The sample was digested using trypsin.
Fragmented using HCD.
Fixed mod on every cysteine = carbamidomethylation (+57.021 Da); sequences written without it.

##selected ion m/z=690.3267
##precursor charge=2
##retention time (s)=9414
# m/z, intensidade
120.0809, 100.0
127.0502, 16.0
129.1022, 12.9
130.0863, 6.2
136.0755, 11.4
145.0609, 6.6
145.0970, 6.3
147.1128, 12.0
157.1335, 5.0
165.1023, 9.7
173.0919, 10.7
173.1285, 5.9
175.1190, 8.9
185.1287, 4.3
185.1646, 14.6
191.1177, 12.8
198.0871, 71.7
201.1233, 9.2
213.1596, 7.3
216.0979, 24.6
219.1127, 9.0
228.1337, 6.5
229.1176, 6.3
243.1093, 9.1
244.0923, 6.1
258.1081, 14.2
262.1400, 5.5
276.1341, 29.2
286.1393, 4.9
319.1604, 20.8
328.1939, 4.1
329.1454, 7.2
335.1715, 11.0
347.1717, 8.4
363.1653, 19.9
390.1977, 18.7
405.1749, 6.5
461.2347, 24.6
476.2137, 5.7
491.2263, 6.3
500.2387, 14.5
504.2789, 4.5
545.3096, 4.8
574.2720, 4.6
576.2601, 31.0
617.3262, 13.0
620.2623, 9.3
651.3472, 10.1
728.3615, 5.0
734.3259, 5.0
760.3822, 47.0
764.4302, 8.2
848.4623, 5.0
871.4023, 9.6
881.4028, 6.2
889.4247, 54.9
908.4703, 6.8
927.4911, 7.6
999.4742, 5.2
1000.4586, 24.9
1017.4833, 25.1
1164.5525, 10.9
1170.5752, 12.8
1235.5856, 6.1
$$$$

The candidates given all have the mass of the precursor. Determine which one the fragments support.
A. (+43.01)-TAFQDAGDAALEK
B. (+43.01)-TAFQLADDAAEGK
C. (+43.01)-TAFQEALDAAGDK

Choose C, (+43.01)-TAFQEALDAAGDK. Matched b and y fragment ions: 9 for A, 9 for B and 16 for C.

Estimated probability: 0.90
Ion assignments: {"120.0809": "Imm-F", "129.1022": "y1-18", "130.0863": "y1-17", "145.0609": "b1", "147.1128": "y1", "157.1335": "AL-28 internal", "185.1287": "AL internal", "191.1177": "AF-28 internal", "198.0871": "b2-18", "201.1233": "LD-28 internal", "216.0979": "b2", "219.1127": "AF internal", "229.1176": "LD internal", "244.0923": "AGD internal", "258.1081": "QE internal", "262.1400": "y2", "276.1341": "FQ internal", "319.1604": "y3", "329.1454": "QEA internal", "335.1715": "a3", "347.1717": "AFQ internal", "363.1653": "b3", "390.1977": "y4", "405.1749": "FQE internal", "461.2347": "y5", "476.2137": "AFQE internal", "491.2263": "b4", "500.2387": "y10-18^2+", "574.2720": "y11-17^2+", "576.2601": "y6", "620.2623": "b5", "760.3822": "y8", "889.4247": "y9", "999.4742": "y10-18", "1000.4586": "y10-17", "1017.4833": "y10", "1164.5525": "y11", "1235.5856": "y12"}